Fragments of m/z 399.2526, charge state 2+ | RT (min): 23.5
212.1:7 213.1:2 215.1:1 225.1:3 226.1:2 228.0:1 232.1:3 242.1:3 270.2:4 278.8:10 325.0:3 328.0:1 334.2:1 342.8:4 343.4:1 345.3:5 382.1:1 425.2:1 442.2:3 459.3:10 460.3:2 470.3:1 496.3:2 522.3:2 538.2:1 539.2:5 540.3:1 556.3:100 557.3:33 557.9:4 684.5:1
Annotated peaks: 232.1 (y2) | 345.3 (y3) | 459.3 (y4) | 556.3 (y5) | 278.8 (y5^2+) | 342.8 (y6^2+) | 242.1 (b2) | 442.2 (y4-17) | 539.2 (y5-17) | 225.1 (b2-17) | 460.3 (y4 M+1) | 540.3 (y5-17 M+1) | 557.3 (y5 M+1)
Sequence: LKPNLGR
P(correct): 0.99
Modifications: none | Error: -1.6 ppm | Explained intensity: 83% | Bonds covered: 5 of 6 | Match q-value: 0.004 | Observed mass: 796.491 Da

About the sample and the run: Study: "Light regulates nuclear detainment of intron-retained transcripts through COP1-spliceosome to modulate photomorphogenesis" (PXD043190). Material from Arabidopsis thaliana was analysed. Sample conditions: genotype: DCS6 overexpression (YFP tag); treatment: immunoprecipitation bait DCS6 (YFP tag). The proteins had been digested by trypsin. Instrument = Orbitrap Fusion; fragmentation = HCD. The fragment scans are low resolution (about ±0.5 m/z).